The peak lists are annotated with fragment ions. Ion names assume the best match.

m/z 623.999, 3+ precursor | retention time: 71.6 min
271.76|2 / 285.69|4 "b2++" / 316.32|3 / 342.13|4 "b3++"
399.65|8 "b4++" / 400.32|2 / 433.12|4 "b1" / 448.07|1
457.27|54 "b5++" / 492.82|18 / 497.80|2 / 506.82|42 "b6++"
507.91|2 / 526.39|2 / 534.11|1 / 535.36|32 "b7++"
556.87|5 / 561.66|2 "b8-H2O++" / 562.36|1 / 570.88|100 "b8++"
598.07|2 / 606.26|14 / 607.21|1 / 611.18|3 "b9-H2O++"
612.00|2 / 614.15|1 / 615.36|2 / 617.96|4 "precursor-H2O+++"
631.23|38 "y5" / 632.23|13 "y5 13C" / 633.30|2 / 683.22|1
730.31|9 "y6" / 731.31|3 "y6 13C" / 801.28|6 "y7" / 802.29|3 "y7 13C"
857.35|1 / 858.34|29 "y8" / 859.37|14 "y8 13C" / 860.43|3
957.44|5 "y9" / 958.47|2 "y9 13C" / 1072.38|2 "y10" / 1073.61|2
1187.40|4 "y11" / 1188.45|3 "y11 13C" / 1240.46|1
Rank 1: (tmtpro)-QHLDDVGAVPMVER
Chance of being right: 0.99
Other candidates: none
Formula: C74[13C]7H133N21[15N]2O25S; Explained intensity: 84%; Bonds covered: 9 of 13; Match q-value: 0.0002; Residues whose order the peaks leave open: P10-R14

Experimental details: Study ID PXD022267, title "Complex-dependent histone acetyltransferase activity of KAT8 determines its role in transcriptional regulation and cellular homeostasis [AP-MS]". Species: Homo sapiens. Conditions of this sample: strain: THP-1; material: cells, anti-FLAG immunoprecipitate; treatment: anti-FLAG pull-down; mixed bait: parental, FLAG-KANSL2, FLAG-KANSL3, FLAG-KAT8. Digestion enzyme: trypsin. Acquisition: CID on Orbitrap Fusion Lumos. MS2 resolution: low (0.5 m/z tolerance).